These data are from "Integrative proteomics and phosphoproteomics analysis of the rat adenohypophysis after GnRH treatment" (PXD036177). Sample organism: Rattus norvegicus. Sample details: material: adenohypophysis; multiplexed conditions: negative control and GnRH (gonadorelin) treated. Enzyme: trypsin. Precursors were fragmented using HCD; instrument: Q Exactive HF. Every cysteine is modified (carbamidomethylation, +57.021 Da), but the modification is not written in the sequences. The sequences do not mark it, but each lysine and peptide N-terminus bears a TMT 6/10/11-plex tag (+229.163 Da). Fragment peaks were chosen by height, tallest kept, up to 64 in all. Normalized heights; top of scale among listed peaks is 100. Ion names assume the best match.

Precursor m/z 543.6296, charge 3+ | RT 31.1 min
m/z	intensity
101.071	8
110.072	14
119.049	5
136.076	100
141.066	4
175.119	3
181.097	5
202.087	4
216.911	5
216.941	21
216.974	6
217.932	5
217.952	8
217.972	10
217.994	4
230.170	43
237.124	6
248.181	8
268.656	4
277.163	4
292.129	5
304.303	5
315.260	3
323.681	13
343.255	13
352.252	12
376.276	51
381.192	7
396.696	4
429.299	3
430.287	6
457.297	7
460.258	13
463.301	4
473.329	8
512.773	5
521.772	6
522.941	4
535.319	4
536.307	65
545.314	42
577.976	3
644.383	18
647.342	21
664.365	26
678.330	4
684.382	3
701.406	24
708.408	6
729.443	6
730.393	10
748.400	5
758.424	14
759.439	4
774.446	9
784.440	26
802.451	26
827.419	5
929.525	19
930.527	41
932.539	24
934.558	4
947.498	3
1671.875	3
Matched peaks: 376.276 -> y1; 536.307 -> y2; 268.656 -> y2^2+; 664.365 -> y3; 343.255 -> b1; 430.287 -> b2; 545.314 -> b3; 644.383 -> b4; 701.406 -> b5; 802.451 -> b6; 647.342 -> y3-NH3; 784.440 -> b6-H2O; 947.498 -> b7-H2O; 315.260 -> a1; 292.129 -> int. YQ; 101.071 -> imm. Q; 136.076 -> imm. Y; 230.170 -> tag ion
Peptide: LSDVGTYQCK
How sure: very high, 99%
Molecular formula: C65[13C]8H119N15[15N]2O22S
Calculated monoisotopic mass: 1627.8645 Da
Precursor error: +1.5 ppm
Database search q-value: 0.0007
Source protein: Coxsackie virus and adenovirus receptor-like 1 (Cxadrl1, G3V9H2)
Precursor neutral mass: 1627.867 Da
Order taken from the database: none